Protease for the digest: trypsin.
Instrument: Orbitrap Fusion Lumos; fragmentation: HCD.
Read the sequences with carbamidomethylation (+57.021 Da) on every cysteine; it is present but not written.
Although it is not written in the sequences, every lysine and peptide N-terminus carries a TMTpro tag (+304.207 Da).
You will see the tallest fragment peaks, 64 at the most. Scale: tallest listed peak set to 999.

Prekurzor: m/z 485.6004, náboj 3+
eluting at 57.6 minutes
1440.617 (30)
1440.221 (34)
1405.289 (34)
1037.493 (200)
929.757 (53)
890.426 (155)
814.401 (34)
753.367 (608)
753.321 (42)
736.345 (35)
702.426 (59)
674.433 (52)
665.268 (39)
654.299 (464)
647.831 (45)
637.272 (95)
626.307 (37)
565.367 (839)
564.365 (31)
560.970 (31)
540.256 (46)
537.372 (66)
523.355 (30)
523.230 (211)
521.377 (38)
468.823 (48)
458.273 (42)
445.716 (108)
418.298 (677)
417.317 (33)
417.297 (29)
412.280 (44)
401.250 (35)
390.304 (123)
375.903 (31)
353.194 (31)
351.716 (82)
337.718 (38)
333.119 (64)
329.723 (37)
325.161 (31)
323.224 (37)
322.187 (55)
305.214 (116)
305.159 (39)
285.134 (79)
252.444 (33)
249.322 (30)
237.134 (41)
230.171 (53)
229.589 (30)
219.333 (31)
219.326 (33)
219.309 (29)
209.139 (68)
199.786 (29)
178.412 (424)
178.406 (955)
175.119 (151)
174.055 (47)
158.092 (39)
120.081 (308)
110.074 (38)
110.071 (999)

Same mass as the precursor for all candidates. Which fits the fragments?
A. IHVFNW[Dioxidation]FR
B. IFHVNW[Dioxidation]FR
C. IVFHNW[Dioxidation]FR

B: IFHVNW[Dioxidation]FR. b and y ion matches: 8 for A, 14 for B and 8 for C.

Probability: 90%
Fragment assignments: imm. H = 110.07 | imm. F = 120.08 | y1-NH3 = 158.09 | y1 = 175.12 | internal-HV-CO = 209.14 | internal-HV = 237.13 | internal-FH = 285.13 | y2-NH3 = 305.16 | tag ion = 305.21 | y2 = 322.19 | internal-NW[Dioxidation] = 333.12 | b3 2+ = 351.72 | a1 = 390.30 | b4 2+ = 401.25 | b1 = 418.30 | y6 2+ = 445.72 | b5 2+ = 458.27 | y3-NH3 = 523.23 | a2 = 537.37 | y3 = 540.26 | b2 = 565.37 | y4-NH3 = 637.27 | y4 = 654.30 | a3 = 674.43 | b3 = 702.43 | y5-NH3 = 736.35 | y5 = 753.37 | y6 = 890.43 | y7 = 1037.49